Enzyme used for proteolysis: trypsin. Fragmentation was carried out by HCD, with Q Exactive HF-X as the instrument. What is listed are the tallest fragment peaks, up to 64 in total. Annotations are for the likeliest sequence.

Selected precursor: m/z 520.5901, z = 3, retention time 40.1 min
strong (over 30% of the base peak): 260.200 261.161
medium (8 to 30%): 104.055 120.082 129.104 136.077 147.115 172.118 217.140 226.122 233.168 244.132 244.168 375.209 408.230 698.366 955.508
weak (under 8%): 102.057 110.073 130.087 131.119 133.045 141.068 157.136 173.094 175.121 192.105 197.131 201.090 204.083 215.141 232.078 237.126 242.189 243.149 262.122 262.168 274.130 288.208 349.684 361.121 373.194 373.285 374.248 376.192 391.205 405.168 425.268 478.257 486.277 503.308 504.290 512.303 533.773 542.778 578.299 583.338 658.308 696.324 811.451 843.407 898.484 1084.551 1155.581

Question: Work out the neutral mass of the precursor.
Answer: A neutral mass of 1558.748 Da follows from (m/z − 1.00728) × 3.

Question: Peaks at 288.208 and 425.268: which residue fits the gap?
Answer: A gap of 137.060 fits histidine (H), residue mass 137.059.

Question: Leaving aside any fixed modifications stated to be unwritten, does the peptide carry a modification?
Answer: Yes. Mods: carbamidomethylation on C3.

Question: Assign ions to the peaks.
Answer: a2 (217.140) | y6 (698.366) | immonium M (104.055) | y9 (955.508) | y5 (583.338) | immonium C(cam) (133.045) | y10 (1084.551) | y4 (512.303) | internal-C(cam)AE (361.121) | y1 (175.121) | y7 (811.451) | y11++ (578.299) | y9++ (478.257) | y12++ (658.308) | y10-H2O++ (533.773) | y8 (898.484) | y2 (288.208) | y3 (425.268) | y11 (1155.581) | immonium E (102.057) | immonium H (110.073) | b3 (405.168) | y6++ (349.684) | y10++ (542.778)

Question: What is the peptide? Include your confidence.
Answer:
  MLC(cam)AEGSIDASHLR: confident